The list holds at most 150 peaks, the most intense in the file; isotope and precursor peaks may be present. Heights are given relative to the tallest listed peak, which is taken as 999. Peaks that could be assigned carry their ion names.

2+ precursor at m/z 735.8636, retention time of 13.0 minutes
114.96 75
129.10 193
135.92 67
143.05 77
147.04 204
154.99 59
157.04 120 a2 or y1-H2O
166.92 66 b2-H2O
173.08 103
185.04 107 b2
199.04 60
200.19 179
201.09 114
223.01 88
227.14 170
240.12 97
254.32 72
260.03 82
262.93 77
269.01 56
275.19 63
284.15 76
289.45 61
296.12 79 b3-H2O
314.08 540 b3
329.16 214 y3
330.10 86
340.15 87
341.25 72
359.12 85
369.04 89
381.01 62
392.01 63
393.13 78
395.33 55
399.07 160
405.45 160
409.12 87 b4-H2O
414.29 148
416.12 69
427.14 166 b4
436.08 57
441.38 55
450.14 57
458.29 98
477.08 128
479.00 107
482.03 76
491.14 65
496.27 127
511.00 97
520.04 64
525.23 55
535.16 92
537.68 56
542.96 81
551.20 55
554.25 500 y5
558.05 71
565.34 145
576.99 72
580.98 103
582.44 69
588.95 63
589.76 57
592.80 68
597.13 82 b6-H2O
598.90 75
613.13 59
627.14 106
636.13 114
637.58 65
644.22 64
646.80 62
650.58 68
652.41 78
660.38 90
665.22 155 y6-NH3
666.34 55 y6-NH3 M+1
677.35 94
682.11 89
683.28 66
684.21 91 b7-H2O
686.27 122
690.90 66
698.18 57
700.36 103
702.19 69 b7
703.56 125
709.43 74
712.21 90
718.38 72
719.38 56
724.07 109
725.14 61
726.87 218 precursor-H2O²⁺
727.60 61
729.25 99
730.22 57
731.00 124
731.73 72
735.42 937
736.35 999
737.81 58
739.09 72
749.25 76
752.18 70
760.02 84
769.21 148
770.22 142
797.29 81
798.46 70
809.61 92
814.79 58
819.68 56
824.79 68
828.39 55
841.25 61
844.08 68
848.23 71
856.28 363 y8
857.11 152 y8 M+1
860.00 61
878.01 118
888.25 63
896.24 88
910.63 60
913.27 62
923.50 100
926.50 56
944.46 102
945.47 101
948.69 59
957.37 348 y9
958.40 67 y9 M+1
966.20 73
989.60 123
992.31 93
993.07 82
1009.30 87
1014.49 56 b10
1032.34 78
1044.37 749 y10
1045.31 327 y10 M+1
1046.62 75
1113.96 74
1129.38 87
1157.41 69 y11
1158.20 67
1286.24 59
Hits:
* SPEISTSSQPQPGR 0.99
Molecular formula: C60H99N19O24
Error: +1.1 ppm
Source protein: Activated Cdc42 kinase-like (Ack-like, Q9I7F7)
Order taken from the database: S1-P2, S8-Q9, P12-R14

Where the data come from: Species in the dataset: Drosophila melanogaster and Homo sapiens. Enzyme used for proteolysis: trypsin. Mass spectrometer used: Orbitrap Fusion. The fragment scans are low resolution (about ±0.5 m/z).